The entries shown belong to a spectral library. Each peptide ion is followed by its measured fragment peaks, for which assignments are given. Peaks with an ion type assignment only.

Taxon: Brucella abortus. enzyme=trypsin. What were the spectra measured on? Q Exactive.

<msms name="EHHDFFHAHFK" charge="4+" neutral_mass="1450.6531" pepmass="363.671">
<masses>120.081 130.087 147.113 181.109 193.583 209.104 216.124 249.098 251.644 253.093 257.141 275.125 285.136 294.182 320.172 356.172 386.157 393.709 431.241 493.232 501.184 639.342 648.253 795.321</masses>
<heights>100 11 9 7 7 16 8 8 4 9 9 2 16 9 8 8 13 4 9 3 20 2 12 7</heights>
<annotation>"F immonium" "y1-NH3" "y1" "internal HA-CO" "b3-H2O++" "internal HA" "y3++" "b2-H2O" "y4++" "internal HD" "internal FH-CO" "internal HH" "internal FH" "y2" "y5++" "internal FHA" "b3-H2O" "y6++" "y3" "internal FHAH" "b4-H2O" "y5" "b5-H2O" "b6-H2O"</annotation>
</msms>
Conf.: 0.99

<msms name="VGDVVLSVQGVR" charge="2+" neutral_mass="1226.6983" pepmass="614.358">
<masses>129.103 175.120 187.108 199.144 272.125 331.213 343.201 371.190 459.269 558.335 645.371 758.455 857.524 1128.646</masses>
<heights>8 22 7 6 63 5 36 30 7 7 67 100 68 7</heights>
<annotation>"a2" "y1" "internal SV" "internal VV" "b3" "y3" "a4" "b4" "y4" "y5" "y6" "y7" "y8" "y11"</annotation>
</msms>
Conf.: 0.99